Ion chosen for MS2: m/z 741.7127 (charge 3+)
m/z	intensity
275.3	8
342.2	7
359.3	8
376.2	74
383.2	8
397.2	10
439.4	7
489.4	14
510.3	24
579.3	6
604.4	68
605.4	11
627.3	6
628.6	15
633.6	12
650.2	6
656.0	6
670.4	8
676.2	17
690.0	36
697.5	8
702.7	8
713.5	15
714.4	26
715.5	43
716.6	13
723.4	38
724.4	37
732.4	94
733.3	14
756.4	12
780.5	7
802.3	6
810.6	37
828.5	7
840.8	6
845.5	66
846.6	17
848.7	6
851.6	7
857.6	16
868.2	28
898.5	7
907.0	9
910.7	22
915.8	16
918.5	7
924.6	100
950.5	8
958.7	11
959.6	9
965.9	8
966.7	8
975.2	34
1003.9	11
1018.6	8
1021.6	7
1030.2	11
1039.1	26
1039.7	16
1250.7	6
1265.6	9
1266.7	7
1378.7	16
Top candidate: AKFYPEDVADELIQDITQK
Match confidence: very strong, 99%
PTMs: none
Chemical formula: C100H155N23O34
Precursor mass error: +2.5 ppm
Explained intensity: 67%
Bonds covered: 11 of 18
Protein match: Ezrin (Ezr, P31977)
Position in protein: 82-100
Species: Rattus norvegicus
Measured neutral mass: 2222.116 Da
Fragment matches: 924.6 = b16++ | 732.4 = y6 | 376.2 = y3 | 604.4 = y5 | 845.5 = y7 | 810.6 = b14++ | 690.0 = b12++ | 975.2 = b17++ | 868.2 = b15++ | 1039.1 = b18++ | 714.4 = y6-H2O | 510.3 = b4 | 846.6 = y7 isotope | 1378.7 = b12 | 857.6 = y15++ | 628.6 = y11-H2O++ | 489.4 = y4 | 733.3 = y6 isotope | 633.6 = b11++ | 958.7 = y8 | 605.4 = y5 isotope | 1030.2 = b18-H2O++ | 1265.6 = b11 | 950.5 = b8 | 359.3 = y3-NH3 | 965.9 = b17-H2O++ | 275.3 = y2 | 1266.7 = b11 isotope | 1021.6 = b9 | 828.5 = y7-NH3 | 579.3 = a5

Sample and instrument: The specimen is from Rattus norvegicus. Enzyme: trypsin. The instrument was LTQ Orbitrap Velos. Fragment m/z values are accurate only to about 0.5.